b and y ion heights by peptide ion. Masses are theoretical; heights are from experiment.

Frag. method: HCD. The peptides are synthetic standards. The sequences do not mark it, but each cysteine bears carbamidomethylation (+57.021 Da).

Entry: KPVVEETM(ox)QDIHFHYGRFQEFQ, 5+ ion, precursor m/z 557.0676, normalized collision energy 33
147.076 = 100 [y1]
226.155 = 35 [b2]
277.171 = 2 [b5^2+]
294.145 = 15 [y2]
325.223 = 87 [b3]
341.692 = 6 [b6^2+]
392.216 = 6 [b7^2+]
424.292 = 89 [b4]
465.734 = 4 [b8^2+]
524.257 = 2 [b13^3+]
529.763 = 2 [b9^2+]
537.754 = 4 [y8^2+]
553.334 = 54 [b5]
569.943 = 7 [b14^3+]
606.283 = 7 [y9^2+]
643.305 = 2 [b16^3+]
643.818 = 6 [b11^2+]
666.969 = 4 [y15^3+]
682.377 = 46 [b6]
700.651 = 2 [y16^3+]
712.348 = 6 [b12^2+]
783.425 = 17 [b7]
787.048 = 6 [b19^3+]
804.889 = 4 [y12^2+]
830.062 = 35 [b20^3+]
862.402 = 6 [y13^2+]
911.437 = 4 [y7]
926.432 = 2 [y14^2+]
1074.500 = 6 [y8]
1173.546 = 4 [b10]

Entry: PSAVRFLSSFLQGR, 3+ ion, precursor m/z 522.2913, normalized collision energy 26
185.092 = 7 [b2]
232.140 = 2 [y2]
237.145 = 1 [y4^2+]
256.129 = 1 [b3]
310.679 = 2 [y5^2+]
329.687 = 2 [b6^2+]
360.199 = 9 [y3]
386.229 = 6 [b7^2+]
429.745 = 4 [b8^2+]
473.283 = 13 [y4]
546.795 = 3 [b10^2+]
603.338 = 1 [b11^2+]
605.838 = 3 [y10^2+]
620.352 = 6 [y5]
655.372 = 7 [y11^2+]
658.367 = 2 [b6]
690.891 = 43 [y12^2+]
707.383 = 6 [y6]
734.407 = 100 [y13^2+]
771.451 = 2 [b7]
794.416 = 8 [y7]
858.483 = 2 [b8]
945.515 = 3 [b9]
1092.584 = 2 [b10]

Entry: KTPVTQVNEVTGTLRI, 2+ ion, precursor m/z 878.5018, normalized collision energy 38
230.150 = 13 [b2]
288.203 = 12 [y2]
401.287 = 6 [y3]
502.335 = 6 [y4]
559.356 = 19 [y5]
660.404 = 43 [y6]
759.472 = 43 [y7]
763.930 = 6 [y14^2+]
888.515 = 26 [y8]
1002.558 = 100 [y9]
1101.626 = 70 [y10]
1229.685 = 42 [y11]
1330.733 = 60 [y12]
1429.801 = 11 [y13]
1526.854 = 13 [y14]

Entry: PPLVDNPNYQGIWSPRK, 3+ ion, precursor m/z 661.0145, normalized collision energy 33
147.113 = 6 [y1]
195.113 = 1 [b2]
308.197 = 5 [b3]
337.193 = 7 [y5^2+]
393.735 = 2 [y6^2+]
400.267 = 18 [y3]
407.265 = 14 [b4]
422.245 = 5 [y7^2+]
486.275 = 1 [y8^2+]
487.299 = 36 [y4]
522.292 = 21 [b5]
567.806 = 3 [y9^2+]
636.335 = 70 [b6]
673.378 = 98 [y5]
730.376 = 2 [y12^2+]
786.462 = 15 [y6]
787.889 = 3 [y13^2+]
837.423 = 4 [y14^2+]
843.484 = 100 [y7]
847.431 = 52 [b8]
893.965 = 3 [y15^2+]
942.492 = 5 [y16^2+]
971.542 = 33 [y8]
1010.494 = 12 [b9]
1134.605 = 12 [y9]
1195.574 = 8 [b11]
1248.648 = 3 [y10]
1308.658 = 2 [b12]
1345.701 = 2 [y11]

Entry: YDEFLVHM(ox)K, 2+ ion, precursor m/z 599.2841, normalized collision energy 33
147.113 = 6 [y1]
279.098 = 100 [b2]
294.148 = 41 [y2]
322.183 = 3 [y5^2+]
395.718 = 6 [y6^2+]
408.140 = 50 [b3]
431.207 = 69 [y3]
460.239 = 9 [y7^2+]
517.752 = 17 [y8^2+]
530.276 = 42 [y4]
555.209 = 13 [b4]
643.360 = 38 [y5]
668.293 = 4 [b5]
767.361 = 2 [b6]
790.428 = 30 [y6]
904.420 = 6 [b7]
919.471 = 23 [y7]
1034.498 = 21 [y8]

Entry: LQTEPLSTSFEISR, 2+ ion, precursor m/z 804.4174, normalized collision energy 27
175.119 = 1 [y1]
242.150 = 44 [b2]
262.151 = 4 [y2]
343.198 = 12 [b3]
375.235 = 3 [y3]
472.240 = 12 [b4]
504.278 = 2 [y4]
568.801 = 22 [y10^2+]
569.293 = 6 [b5]
633.322 = 1 [y11^2+]
651.346 = 3 [y5]
682.377 = 2 [b6]
683.846 = 1 [y12^2+]
738.378 = 6 [y6]
747.875 = 2 [y13^2+]
769.409 = 1 [b7]
839.426 = 8 [y7]
926.458 = 15 [y8]
1039.542 = 4 [y9]
1136.595 = 100 [y10]
1265.637 = 12 [y11]
1366.685 = 44 [y12]

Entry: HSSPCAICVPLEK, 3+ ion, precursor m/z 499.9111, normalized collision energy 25
147.113 = 3 [y1]
205.095 = 2 [b4^2+]
225.098 = 1 [b2]
243.650 = 2 [y4^2+]
276.155 = 3 [y2]
285.110 = 12 [b5^2+]
312.130 = 3 [b3]
320.629 = 17 [b6^2+]
373.199 = 11 [y6^2+]
377.171 = 7 [b7^2+]
409.183 = 1 [b4]
429.741 = 12 [y7^2+]
457.186 = 2 [b8^2+]
486.292 = 50 [y4]
569.214 = 18 [b5]
585.361 = 22 [y5]
640.251 = 79 [b6]
745.391 = 100 [y6]
753.335 = 13 [b7]
858.475 = 20 [y7]
913.365 = 4 [b8]
929.512 = 8 [y8]
1012.434 = 2 [b9]

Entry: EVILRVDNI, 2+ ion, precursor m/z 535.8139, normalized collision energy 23
132.102 = 19 [y1]
229.118 = 54 [b2]
246.145 = 22 [y2]
342.202 = 15 [b3]
361.172 = 9 [y3]
413.245 = 6 [b7^2+]
421.758 = 25 [y7^2+]
460.240 = 8 [y4]
470.267 = 7 [b8^2+]
611.388 = 6 [b5]
616.341 = 44 [y5]
710.456 = 6 [b6]
729.425 = 65 [y6]
825.483 = 16 [b7]
842.509 = 100 [y7]
939.526 = 19 [b8]

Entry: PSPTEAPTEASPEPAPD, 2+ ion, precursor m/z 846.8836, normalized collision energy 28
185.092 = 2 [b2]
231.098 = 100 [y2]
302.135 = 5 [y3]
383.193 = 3 [b4]
399.187 = 31 [y4]
512.235 = 6 [b5]
583.272 = 16 [b6]
625.283 = 14 [y6]
712.315 = 23 [y7]
783.352 = 5 [y8]
910.415 = 7 [b9]
981.452 = 13 [b10]
1068.484 = 13 [b11]
1110.495 = 12 [y11]
1181.532 = 3 [y12]
1294.580 = 16 [b13]
1462.670 = 14 [b15]